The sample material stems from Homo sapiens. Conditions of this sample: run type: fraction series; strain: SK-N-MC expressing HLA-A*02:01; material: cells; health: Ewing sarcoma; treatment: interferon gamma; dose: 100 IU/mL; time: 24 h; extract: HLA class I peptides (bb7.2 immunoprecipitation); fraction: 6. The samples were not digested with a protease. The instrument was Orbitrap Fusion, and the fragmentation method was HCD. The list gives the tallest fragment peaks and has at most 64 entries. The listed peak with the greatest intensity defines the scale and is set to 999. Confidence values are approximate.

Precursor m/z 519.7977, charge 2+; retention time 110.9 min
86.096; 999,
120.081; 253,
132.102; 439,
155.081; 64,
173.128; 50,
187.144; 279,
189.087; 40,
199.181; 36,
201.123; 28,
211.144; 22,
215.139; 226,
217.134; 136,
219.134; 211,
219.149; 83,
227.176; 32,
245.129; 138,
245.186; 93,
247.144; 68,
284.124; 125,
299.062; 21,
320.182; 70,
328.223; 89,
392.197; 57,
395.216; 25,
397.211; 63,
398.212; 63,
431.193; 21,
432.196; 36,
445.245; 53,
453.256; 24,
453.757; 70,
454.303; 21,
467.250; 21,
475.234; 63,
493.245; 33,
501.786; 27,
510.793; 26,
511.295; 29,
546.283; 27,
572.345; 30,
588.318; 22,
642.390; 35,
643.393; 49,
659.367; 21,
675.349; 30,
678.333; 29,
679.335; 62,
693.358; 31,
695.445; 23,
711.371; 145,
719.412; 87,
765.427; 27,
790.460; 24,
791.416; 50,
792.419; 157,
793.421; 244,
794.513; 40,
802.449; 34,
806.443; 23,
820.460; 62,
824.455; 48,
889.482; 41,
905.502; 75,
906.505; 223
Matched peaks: immonium L/I 86.096; immonium F 120.081; y1+ 132.102; a2+ 187.144; int. TS 189.087; int. LL-CO 199.181; y2-H2O+ 201.123; int. LP 211.144; b2+ 215.139; int. PF-CO 217.134; y2+ 219.134; int. LL 227.176; int. PF 245.129; y3+ 320.182; b3+ 328.223; int. PFF 392.197; y4+ 467.250; int. PFFT 493.245; precursor-H2O++ 510.793; precursor-H2O++ 13C 511.295; b5+ 572.345; y6-H2O+ 693.358; y6+ 711.371; b6+ 719.412; b7-H2O+ 802.449; y7-H2O+ 806.443; b7+ 820.460; y7+ 824.455; b8-H2O+ 889.482
Possible sequences:
- TLLPFFTSL (0.99)
Mass error: +1.1 ppm | Cleavages seen: 6 of 8 | Protein's organism: Homo sapiens | Neutral mass: 1037.581 Da